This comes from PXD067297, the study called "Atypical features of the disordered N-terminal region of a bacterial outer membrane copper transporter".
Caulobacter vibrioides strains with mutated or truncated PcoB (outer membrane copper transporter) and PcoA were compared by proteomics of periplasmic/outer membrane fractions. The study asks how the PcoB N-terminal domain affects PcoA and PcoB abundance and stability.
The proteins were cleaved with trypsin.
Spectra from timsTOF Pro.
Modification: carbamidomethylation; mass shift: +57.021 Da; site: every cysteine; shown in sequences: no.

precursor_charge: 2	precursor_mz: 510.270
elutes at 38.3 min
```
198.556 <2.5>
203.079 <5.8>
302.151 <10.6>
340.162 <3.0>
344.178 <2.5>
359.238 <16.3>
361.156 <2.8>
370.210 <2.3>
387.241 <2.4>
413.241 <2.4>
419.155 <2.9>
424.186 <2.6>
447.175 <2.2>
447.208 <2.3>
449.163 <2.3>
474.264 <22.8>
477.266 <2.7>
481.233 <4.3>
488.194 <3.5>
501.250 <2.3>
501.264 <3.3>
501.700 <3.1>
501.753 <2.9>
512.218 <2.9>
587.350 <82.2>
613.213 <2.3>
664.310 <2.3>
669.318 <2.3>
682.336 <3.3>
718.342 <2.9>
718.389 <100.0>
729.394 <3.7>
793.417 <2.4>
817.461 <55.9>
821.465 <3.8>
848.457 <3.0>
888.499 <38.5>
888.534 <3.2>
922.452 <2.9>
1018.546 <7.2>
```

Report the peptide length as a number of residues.
Number of residues: 9.

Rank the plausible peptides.
MAVMIDIAR (confidence 99%)

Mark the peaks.
* 302.151 = b3+
* 359.238 = y3+
* 413.241 = int(IDIA)
* 474.264 = y4+
* 501.264 = parent-H2O++
* 501.753 = parent-NH3++
* 587.350 = y5+
* 718.389 = y6+
* 817.461 = y7+
* 888.499 = y8+

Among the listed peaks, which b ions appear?
b3.